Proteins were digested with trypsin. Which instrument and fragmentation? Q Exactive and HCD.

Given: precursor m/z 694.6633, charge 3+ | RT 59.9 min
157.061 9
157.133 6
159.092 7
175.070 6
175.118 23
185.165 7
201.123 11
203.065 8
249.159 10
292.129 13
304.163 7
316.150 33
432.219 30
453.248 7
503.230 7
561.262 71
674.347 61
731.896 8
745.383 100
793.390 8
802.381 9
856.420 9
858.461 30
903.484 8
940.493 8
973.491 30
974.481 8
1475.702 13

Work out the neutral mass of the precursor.
With 1.00728 as the proton mass, (m/z − 1.00728) × 3 = 2080.968 Da.

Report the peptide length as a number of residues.
Residues: 16.

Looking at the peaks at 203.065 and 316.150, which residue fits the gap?
A difference of 113.085 is observed; it matches leucine or isoleucine (L/I), residue mass 113.084.

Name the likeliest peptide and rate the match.
1) SDIYQMEK[GG]DIAIEQER: almost certain, 99%

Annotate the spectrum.
745.38 y6
561.26 y4
674.35 y5
316.15 b3
858.46 y7
973.49 y8
432.22 y3
175.12 y1
1475.70 y11
292.13 internal YQ
802.38 y12^2+
793.39 y12-H2O^2+
203.07 b2
503.23 internal MEK[GG]
304.16 y2
175.07 a2